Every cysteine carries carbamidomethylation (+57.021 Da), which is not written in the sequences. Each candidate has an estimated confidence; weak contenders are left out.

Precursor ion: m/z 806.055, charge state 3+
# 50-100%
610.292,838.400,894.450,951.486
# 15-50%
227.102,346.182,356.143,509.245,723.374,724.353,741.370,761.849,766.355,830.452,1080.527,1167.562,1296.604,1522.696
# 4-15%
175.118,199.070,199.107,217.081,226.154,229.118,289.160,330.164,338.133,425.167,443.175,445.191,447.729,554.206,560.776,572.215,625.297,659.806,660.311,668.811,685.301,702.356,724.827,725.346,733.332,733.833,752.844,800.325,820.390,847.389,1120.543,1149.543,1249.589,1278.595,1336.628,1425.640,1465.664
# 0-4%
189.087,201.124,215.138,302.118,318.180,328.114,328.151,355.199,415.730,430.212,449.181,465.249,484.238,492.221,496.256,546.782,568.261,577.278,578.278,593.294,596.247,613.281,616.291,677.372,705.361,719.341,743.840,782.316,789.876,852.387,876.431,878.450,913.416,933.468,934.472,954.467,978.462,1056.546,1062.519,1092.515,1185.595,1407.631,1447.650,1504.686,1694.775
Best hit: no confident match

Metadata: Sample source (organism): Homo sapiens. Digestion of the proteins employed trypsin. Instrument: Q Exactive; fragmentation: HCD.